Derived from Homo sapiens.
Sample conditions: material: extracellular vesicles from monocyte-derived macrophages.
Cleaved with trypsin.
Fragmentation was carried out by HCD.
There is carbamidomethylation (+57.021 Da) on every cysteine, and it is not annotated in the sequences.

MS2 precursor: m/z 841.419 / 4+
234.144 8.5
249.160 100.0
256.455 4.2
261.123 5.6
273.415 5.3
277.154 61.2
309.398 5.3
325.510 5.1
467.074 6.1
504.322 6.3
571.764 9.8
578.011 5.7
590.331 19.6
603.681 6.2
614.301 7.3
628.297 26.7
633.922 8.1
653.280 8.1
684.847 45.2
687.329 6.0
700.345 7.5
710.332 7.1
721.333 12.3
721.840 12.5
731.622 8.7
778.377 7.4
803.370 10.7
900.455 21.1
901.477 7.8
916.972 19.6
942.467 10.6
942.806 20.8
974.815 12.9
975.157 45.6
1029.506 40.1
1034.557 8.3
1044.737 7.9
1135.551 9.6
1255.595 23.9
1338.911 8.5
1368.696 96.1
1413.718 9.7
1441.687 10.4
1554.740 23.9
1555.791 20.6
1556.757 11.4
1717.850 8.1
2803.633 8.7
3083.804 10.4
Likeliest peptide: LYYPSQDNDRLDTLWIPNKEYFWGLSK at M+1
ID confidence: 0.90
Also possible: none close
Formula: C158H225N37O45
Explained intensity: 58%
Taxon: Homo sapiens
Ions assigned: 234.144: y(2)+, 249.160: a(2)+, 261.123: int(YP), 277.154: b(2)+, 590.331: y(5)+, 684.847: y(11)++, 778.377: b(19)+++, 900.455: y(7)+, 942.467: y(23)+++, 942.806: y(23)+++ 13C, 974.815: y(24)+++, 975.157: y(24)+++ 13C, 1029.506: y(8)+, 1368.696: y(11)+